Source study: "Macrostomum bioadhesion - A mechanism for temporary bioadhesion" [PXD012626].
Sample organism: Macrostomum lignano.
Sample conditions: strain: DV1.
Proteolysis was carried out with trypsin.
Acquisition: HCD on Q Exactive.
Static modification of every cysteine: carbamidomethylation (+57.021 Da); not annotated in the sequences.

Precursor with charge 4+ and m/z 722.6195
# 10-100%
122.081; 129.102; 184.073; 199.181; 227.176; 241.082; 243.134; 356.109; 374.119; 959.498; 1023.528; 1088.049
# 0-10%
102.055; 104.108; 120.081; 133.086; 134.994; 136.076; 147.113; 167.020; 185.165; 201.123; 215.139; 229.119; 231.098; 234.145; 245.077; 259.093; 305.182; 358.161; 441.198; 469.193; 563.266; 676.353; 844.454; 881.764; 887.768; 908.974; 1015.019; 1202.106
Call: LIEEDLEQTEGRLQEATQKLEEASK 0.99
Molecular formula: C121H203N33O48
Calculated monoisotopic mass: 2886.4458 Da
Precursor mass error: +1.1 ppm
Backbone bonds with an ion: 12 of 24
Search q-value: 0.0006
Order not shown by the fragments: D5-L6, G11-K19
Annotation: 102.055 imm E; 129.102 y1-H2O; 147.113 y1; 199.181 a2; 201.123 int. DL-CO; 215.139 int. IE-CO; 227.176 b2; 229.119 int. DL; 231.098 int. TE; 234.145 y2; 241.082 int. EE-H2O; 243.134 int. IE; 245.077 int. ED; 259.093 int. EE; 305.182 y3; 356.109 int. EED-H2O; 358.161 int. EDL; 374.119 int. EED; 563.266 y5; 676.353 y6; 844.454 y15++; 887.768 y23+++; 908.974 y16++; 959.498 y17++; 1015.019 y18-NH3++; 1023.528 y18++; 1088.049 y19++; 1202.106 y21++